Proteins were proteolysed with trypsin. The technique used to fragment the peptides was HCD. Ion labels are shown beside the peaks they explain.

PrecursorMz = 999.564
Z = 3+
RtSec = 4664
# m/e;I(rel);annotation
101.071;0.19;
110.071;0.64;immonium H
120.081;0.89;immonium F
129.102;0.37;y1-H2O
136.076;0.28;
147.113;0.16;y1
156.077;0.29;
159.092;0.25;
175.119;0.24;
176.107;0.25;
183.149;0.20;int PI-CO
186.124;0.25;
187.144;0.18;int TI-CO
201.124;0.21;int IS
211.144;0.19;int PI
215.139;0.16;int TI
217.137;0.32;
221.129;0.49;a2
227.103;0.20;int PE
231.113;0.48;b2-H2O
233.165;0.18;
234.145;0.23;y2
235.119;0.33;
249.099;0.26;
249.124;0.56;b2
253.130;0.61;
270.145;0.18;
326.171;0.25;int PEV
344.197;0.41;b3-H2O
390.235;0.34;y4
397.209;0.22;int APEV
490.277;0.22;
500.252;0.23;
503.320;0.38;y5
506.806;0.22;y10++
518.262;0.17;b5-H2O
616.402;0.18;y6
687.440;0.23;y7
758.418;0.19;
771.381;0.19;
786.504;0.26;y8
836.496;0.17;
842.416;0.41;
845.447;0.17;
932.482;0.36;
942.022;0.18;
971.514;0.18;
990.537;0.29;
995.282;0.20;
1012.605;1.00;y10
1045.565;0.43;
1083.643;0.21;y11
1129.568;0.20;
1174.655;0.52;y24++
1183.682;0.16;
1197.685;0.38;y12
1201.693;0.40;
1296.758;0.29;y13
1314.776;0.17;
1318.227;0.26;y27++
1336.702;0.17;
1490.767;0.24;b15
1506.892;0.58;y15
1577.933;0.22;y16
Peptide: FTISSIGGLGTTHFAPIVNAPEVAILGVSK
Confidence in the match: 0.90
PTMs: none
Theoretical neutral mass: 2995.6383 Da
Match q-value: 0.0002
Neutral mass: 2995.670 Da
Peptide ends: one end was not made by the enzyme